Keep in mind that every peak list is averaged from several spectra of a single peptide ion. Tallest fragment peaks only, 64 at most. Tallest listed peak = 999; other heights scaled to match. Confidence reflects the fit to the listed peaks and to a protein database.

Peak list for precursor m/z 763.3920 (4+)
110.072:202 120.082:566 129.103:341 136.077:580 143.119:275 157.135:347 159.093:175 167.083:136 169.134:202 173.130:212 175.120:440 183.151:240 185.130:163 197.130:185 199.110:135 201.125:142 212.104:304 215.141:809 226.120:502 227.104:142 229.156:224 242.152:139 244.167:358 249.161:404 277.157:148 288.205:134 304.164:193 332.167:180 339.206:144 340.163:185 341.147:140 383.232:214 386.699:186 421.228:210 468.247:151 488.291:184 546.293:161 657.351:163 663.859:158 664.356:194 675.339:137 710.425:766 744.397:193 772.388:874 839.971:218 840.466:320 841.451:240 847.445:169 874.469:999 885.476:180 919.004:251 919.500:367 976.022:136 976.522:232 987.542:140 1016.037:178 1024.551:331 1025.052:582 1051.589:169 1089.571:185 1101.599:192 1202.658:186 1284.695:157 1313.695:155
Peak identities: 175.12 (y_1), 304.16 (y_2), 744.40 (y_6), 841.45 (y_7), 421.23 (y_7++), 1051.59 (y_9), 710.43 (y_12++), 839.97 (y_15++), 919.00 (y_17++), 976.52 (y_18++), 1025.05 (y_19++), 185.13 (b_2), 332.17 (b_3), 1016.04 (y_19-H2O++), 339.21 (b_4-CH4SO), 157.14 (a_2), 840.47 (y_15++ isotope), 919.50 (y_17++ isotope)
Candidate: AIM[+15.9949]ASDLGLNPN[+0.9840]SAGSDIRVPLPPLTEER (70%); alternatively AIM[+15.9949]ASDLGLN[+0.9840]PNSAGSDIRVPLPPLTEER (20%)
These differ only in where the modification sits.
Protein: Ribosome-recycling factor (frr, P0A805)

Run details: This sample is of Escherichia coli origin. Fragmentation type: HCD.